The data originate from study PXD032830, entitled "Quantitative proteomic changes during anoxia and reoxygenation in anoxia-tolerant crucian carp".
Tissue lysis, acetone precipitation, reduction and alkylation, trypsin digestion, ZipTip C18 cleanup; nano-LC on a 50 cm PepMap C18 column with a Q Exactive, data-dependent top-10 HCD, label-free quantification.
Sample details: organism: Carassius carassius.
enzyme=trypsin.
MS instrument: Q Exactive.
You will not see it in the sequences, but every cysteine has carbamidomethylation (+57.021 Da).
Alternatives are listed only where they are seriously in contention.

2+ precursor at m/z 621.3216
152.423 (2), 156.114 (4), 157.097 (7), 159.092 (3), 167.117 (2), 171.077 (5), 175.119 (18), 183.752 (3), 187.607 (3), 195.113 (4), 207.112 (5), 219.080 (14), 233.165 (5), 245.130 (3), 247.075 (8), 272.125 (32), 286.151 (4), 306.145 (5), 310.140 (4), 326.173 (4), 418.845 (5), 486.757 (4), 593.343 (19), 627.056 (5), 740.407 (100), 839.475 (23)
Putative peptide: GVDMVFASFIR
How sure: very high, 99%
Competing matches: none
Mods: none | Formula: C57H88N14O15S | Calculated monoisotopic mass: 1240.6274 Da | Precursor error: +1.0 ppm | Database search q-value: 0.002 | Precursor neutral mass: 1240.629 Da | Order not fixed by the main ion series: G1-V2, A7-I10
Peak assignments:
- b2, 157.097
- y1, 175.119
- int DM-CO, 219.080
- int DM, 247.075
- b3, 272.125
- int FAS, 306.145
- y5, 593.343
- y6, 740.407
- y7, 839.475